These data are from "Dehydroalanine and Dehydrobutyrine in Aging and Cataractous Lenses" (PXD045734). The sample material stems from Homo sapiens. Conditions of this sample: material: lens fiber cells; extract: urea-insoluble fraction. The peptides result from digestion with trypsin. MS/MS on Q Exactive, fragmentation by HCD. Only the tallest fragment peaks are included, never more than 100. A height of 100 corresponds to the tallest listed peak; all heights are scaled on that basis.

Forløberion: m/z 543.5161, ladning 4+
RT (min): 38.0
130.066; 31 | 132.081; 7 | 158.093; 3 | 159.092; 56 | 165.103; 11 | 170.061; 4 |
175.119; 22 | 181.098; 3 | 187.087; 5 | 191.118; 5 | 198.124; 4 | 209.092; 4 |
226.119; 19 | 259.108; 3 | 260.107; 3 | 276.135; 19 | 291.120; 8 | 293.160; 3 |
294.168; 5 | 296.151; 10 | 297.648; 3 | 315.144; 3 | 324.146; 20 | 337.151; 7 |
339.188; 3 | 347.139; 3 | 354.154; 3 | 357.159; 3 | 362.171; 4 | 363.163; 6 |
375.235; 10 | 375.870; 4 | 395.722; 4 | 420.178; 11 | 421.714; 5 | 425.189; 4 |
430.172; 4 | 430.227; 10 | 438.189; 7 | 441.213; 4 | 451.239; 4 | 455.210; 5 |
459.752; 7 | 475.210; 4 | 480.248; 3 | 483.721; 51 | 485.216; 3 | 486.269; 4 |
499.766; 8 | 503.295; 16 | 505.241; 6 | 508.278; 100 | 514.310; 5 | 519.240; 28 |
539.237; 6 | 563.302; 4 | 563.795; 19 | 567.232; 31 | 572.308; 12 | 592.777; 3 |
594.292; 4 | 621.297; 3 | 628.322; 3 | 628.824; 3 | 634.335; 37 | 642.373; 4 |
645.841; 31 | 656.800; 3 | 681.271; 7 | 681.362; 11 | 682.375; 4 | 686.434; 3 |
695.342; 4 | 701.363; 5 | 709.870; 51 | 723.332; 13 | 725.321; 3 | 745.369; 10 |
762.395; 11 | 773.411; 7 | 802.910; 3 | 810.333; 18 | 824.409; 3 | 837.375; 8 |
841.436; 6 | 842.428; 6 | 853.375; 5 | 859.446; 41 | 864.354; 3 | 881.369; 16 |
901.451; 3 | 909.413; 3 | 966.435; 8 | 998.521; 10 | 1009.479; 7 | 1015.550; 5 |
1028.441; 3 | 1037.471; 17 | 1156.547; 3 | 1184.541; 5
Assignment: HWNEWGAFQPQMQSLRR
Estimated confidence: 0.99
Alternatives: -
Modifications: none; Calculated mass: 2170.0279 Da; Explained intensity: 53%; Source protein: Beta-crystallin B1 (CRYBB1, P53674); Protein positions: 215-231; Neutral mass: 2170.035 Da; Residues whose order the peaks leave open: H1-W2, M12-R16
Fragment assignments:
ion	m/z
y_1	175.119
y_6^2	395.722
y_7^2	459.752
y_8	1015.550
y_8^2	508.278
y_8^3	339.188
y_9^2	572.308
y_10^2	645.841
y_11^2	681.362
y_12^2	709.870
y_13^2	802.910
b_2	324.146
b_3	438.189
b_4	567.232
b_6	810.333
b_7	881.369
b_8	1028.441
y_1-17	158.093
y_4-17	514.310
y_5-17	642.373
y_6-17	773.411
y_7-17^2	451.239
y_8-17	998.521
y_8-17^2	499.766
y_9-18^2	563.302
y_9-17^2	563.795
y_12-17^2	701.363
b_3-18	420.178
a_2	296.151
a_4	539.237
a_7	853.375
int QP-28	198.124
int QP	226.119
int QM	260.107
int FQ	276.135
int WGA	315.144
int MQS	347.139
int PQM	357.159
int WNE	430.172
int QPQM	485.216
immonium W	159.092